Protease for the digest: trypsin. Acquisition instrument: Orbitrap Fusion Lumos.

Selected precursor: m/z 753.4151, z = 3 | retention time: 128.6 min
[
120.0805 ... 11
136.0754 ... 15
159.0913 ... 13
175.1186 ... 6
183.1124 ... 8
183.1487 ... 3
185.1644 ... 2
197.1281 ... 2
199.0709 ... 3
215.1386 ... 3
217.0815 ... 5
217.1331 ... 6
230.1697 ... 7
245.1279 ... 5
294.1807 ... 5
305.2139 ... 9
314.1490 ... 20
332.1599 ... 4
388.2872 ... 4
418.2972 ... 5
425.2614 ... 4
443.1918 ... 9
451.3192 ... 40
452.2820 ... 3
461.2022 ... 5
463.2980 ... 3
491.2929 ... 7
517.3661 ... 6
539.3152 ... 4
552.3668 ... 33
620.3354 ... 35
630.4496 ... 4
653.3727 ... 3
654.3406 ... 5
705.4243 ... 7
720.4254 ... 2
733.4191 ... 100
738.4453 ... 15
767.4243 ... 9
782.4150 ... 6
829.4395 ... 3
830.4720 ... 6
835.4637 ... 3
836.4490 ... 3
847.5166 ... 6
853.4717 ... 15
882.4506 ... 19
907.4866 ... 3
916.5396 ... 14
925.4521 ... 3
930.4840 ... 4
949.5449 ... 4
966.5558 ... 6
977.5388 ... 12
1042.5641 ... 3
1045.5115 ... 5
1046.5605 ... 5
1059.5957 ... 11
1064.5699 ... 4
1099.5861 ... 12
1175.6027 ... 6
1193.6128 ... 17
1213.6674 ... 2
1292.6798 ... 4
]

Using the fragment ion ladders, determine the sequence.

The neutral mass of the precursor (m/z 753.4151, 3+) is 2257.223 Da.

y-ion series, C-terminus onward, starting at 19.018 (water plus a proton):
y1 451.3192: +432.3014 = K(+304.21)
y2 552.3668: +101.0476 = T
y3 738.4453: +186.0785 = W
y4 853.4717: +115.0264 = D
y5 966.5558: +113.0841 = L/I
Subtract the last y ion from the whole peptide (MH+): 1291.67 = a stretch that the mass alone does not identify

Stepping through the b ions from the N-terminus, beginning from a proton (1.007):
b1 491.2929: +490.2856 = W with the terminal +304.21
b2 620.3354: +129.0425 = E
b3 733.4191: +113.0837 = L/I
b4 830.4720: +97.0529 = P
b5 977.5388: +147.0668 = F
b6 1064.5699: +87.0311 = S
b7 1193.6128: +129.0429 = E
b8 1292.6798: +99.0670 = V

The match is the peptide (+304.21)-WELPFSEVIDWTK(+304.21). Its calculated mass is 2257.228 Da. The masses do not tell L from I, so that choice is not read from the ladders.

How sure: 0.99
Labelled peaks:
120.08	imm. F
159.09	imm. W
199.07	int SE-H2O
217.08	int SE
217.13	int PF-CO
245.13	int PF
305.21	cleaved tag
314.15	int PFS-H2O
332.16	int PFS
451.32	y1
461.20	int PFSE
463.30	a1
491.29	b1
552.37	y2
620.34	b2
705.42	a3
733.42	b3
738.45	y3
830.47	b4
835.46	y4-H2O
836.45	y4-NH3
853.47	y4
949.54	a5
966.56	y5
977.54	b5
1046.56	b6-H2O
1064.57	b6
1175.60	b7-H2O
1193.61	b7
1292.68	b8
Likely co-fragmented peptide: (+304.21)-FSLDDYLGFLELDLHR/3 at m/z 753.07, with y1 175.12, y3 425.26, b2 539.32, y5 653.37, b4 767.42, y6 782.42, b5 882.45, y8 1042.56, b6 1045.51, y9 1099.59